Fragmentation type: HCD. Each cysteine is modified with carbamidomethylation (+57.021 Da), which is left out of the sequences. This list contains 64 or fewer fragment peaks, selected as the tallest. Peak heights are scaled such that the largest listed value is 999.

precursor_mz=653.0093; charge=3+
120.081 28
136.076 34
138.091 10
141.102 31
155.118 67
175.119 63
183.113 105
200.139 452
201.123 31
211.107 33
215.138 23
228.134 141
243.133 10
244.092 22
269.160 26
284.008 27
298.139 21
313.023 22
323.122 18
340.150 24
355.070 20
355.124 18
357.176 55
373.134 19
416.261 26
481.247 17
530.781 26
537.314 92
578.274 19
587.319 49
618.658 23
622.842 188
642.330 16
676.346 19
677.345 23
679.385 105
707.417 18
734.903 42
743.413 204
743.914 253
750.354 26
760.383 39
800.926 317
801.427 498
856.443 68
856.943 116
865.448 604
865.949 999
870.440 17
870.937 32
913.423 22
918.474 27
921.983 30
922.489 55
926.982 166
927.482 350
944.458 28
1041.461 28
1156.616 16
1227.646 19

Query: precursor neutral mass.
(m/z − 1.00728) × 3 = 1956.006 Da.

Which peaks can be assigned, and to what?
676.346 y5
481.247 y7++ +RQ(deam)
530.781 y8++ +V
587.319 y9++ +L
622.842 y10++ +A
679.385 y11++ +I
743.413 y12++ +Q
800.926 y13++ +D
865.448 y14++ +E
921.983 y15++ +L
228.134 b2 +NL
357.176 b3 +E
944.458 y7-NH3
1156.616 y9-NH3
1227.646 y10-NH3
734.903 y12-NH3++
856.443 y14-H2O++
856.943 y14-NH3++
211.107 b2-NH3
340.150 b3-NH3
200.139 a2
743.914 y12++ isotope
801.427 y13++ isotope
865.949 y14++ isotope
922.489 y15++ isotope

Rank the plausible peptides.
NLEDQIALVRQ(deam)KRDEE
Est. probability: 0.90